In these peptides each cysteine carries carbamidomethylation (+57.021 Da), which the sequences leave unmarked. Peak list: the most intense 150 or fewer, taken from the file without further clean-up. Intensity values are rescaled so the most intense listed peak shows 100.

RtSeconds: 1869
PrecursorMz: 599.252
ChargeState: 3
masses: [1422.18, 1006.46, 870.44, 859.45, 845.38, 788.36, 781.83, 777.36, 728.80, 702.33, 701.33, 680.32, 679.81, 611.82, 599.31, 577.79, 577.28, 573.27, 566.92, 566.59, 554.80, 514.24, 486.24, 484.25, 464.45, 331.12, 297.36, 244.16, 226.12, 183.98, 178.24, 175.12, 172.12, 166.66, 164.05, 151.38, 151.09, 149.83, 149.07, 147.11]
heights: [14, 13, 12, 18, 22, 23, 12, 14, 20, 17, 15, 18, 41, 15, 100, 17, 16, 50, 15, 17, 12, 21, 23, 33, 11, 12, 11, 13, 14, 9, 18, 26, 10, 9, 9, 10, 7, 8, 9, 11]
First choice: IKS(ph)FDS(ph)LGSQSSHSR
Probability: 99%
Modified residues: phosphorylation on S3 and phosphorylation on S6; Elemental formula: C68H112N22O31P2; Calculated mass: 1794.7339 Da; Cleavages seen: 6 of 14; Protein: Rho guanine nucleotide exchange factor 7 (Arhgef7, Q9ES28); Protein positions: 130-144; Stretches of unproven order: I1-L7, S12-S14
Matched peaks:
y1 +R 175.12
y4 +SHS 486.24
y5 +S 573.27
y6 +Q 701.33
y7 +S 788.36
y8 +G 845.38
y10-H3PO4^2 514.24
y13-H3PO4^2 728.80
parent-H3PO4^3 566.59
parent-H3PO4^3 iso1 566.92

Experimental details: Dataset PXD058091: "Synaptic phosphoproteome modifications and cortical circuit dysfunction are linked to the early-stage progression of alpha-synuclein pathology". The biological source of the sample is Mus musculus. Sample conditions: strain: C57; material: sensorimotor cortex homogenate; treatment: alpha-synuclein preformed fibrils; time: 3 months post-injection; extract: phosphopeptide enrichment (PolyMAC). Enzyme: trypsin. Acquisition details: instrument Orbitrap Fusion Lumos, fragmentation HCD.